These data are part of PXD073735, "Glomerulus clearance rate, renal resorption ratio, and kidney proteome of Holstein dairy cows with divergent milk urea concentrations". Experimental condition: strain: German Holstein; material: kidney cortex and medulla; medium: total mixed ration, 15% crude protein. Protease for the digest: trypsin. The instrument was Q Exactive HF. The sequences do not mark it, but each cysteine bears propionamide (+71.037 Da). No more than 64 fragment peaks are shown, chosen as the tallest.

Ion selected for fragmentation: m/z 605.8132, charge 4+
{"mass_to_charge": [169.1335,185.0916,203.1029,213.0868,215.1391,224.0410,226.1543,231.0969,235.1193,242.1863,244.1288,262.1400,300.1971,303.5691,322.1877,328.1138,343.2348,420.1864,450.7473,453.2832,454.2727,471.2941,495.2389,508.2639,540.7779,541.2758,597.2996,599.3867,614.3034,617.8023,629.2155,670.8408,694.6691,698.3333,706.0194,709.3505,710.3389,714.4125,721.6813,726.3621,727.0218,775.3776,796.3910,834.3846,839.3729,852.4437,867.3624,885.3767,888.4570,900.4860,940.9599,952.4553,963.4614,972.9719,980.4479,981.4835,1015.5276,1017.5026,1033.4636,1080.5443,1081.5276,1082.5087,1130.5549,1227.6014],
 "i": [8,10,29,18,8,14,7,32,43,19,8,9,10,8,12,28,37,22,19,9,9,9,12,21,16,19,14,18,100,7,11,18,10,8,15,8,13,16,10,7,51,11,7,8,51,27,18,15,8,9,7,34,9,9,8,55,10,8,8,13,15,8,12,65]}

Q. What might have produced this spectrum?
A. IKPHLM[+15.9949]SQELPDDWDKQPVK
Confidence: 99%

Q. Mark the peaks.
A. 614.3034: y10++ | 1227.6014: y10 | 727.0218: y18+++ | 235.1193: int. PH | 343.2348: y3 | 328.1138: int. PDD | 508.2639: y8++ | 541.2758: b9++ iso1 | 450.7473: y7++ | 242.1863: b2 | 670.8408: y11++ | 213.0868: int. PD | 599.3867: y5 | 714.4125: y6 | 540.7779: b9++ | 1080.5443: b9 | 1130.5549: y9 | 495.2389: int. PHLM[+15.9949] | 629.2155: int. PDDWD | 1015.5276: y8 | 694.6691: y17+++ | 185.0916: int. PD-CO | 300.1971: y5++ | 900.4860: y7 | 453.2832: y4-H2O | 471.2941: y4 | 972.9719: y16++ | 244.1288: int. DK | 226.1543: int. KP | 726.3621: y12-H2O++